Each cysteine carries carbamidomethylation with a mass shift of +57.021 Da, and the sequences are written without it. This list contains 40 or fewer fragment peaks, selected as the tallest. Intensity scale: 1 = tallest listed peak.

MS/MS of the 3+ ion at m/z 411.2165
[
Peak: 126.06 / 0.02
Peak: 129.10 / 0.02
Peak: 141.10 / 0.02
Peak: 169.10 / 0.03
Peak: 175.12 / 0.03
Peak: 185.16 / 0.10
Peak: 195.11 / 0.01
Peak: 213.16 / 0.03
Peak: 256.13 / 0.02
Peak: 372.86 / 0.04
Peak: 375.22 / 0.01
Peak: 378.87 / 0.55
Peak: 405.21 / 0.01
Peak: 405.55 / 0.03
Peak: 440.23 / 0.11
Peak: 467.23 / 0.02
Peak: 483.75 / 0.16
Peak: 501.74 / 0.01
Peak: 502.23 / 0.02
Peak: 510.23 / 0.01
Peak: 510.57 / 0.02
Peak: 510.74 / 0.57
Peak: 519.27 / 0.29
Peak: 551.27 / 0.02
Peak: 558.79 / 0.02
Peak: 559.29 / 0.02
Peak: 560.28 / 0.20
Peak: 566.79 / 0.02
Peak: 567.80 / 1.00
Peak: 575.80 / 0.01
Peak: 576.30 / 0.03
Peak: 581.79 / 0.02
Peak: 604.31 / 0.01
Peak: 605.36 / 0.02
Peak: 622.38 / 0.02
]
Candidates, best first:
1) PPASPCPPRPR	high
Modifications: only the fixed ones
Formula: C53H86N18O14S
Precursor error: -1.2 ppm
Bonds covered: 6 of 10
Neutral mass: 1230.628 Da
Identified fragments:
* 567.80 = y10++
* 378.87 = y10+++
* 519.27 = y9++
* 483.75 = y8++
* 440.23 = y7++
* 175.12 = y1
* 169.10 = internal PA
* 405.55 = p-NH3+++
* 256.13 = internal PAS
* 559.29 = y10-NH3++
* 141.10 = internal PA-CO
* 622.38 = y5
* 605.36 = y5-NH3
* 558.79 = y10-H2O++
* 405.21 = p-H2O+++
* 195.11 = b2

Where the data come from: Sample details: run type: standard. Fragmentation was done with HCD. Sample: chemically synthesised peptides.